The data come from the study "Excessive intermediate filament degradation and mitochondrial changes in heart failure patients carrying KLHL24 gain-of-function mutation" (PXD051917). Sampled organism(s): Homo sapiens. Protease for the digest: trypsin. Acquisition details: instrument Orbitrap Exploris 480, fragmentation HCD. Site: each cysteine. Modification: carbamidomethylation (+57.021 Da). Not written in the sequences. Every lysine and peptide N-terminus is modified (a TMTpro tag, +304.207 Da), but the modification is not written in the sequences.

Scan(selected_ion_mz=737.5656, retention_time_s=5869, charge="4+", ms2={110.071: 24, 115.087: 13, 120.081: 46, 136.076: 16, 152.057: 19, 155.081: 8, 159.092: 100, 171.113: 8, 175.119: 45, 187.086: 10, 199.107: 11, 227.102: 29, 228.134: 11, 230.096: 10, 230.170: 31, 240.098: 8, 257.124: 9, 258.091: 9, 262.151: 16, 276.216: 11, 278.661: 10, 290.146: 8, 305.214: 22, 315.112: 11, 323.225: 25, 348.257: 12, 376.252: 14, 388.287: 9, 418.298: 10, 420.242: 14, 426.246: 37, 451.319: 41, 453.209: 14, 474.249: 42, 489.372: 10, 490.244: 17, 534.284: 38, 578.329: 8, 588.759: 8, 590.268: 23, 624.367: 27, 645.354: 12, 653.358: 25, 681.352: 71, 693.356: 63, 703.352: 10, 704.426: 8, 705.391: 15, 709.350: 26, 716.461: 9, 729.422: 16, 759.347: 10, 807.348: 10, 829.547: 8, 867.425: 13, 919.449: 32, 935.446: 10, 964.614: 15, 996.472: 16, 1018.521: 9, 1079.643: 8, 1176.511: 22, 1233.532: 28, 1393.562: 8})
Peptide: DNFWEMGDTGPCGPCSEIHYDR
Est. probability: 99%
Error: +0.0 ppm
Matched intensity: 46%
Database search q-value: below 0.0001
Species: Homo sapiens
Measured neutral mass: 2946.233 Da
Order not shown by the fragments: M6-P11, P14-E17
What each peak is:
| m/z | ion |
|---|---|
| 175.119 | y1 |
| 290.146 | y2 |
| 453.209 | y3 |
| 590.268 | y4 |
| 703.352 | y5 |
| 1176.511 | y9 |
| 588.759 | y9^2+ |
| 1233.532 | y10 |
| 1393.562 | y11 |
| 420.242 | b1 |
| 534.284 | b2 |
| 681.352 | b3 |
| 867.425 | b4 |
| 996.472 | b5 |
| 653.358 | a3 |
| 155.081 | int GP |
| 230.096 | int PC-CO |
| 258.091 | int PC |
| 315.112 | int GPC |
| 110.071 | H immonium |
| 120.081 | F immonium |
| 136.076 | Y immonium |
| 159.092 | W immonium |
| 305.214 | whole tag |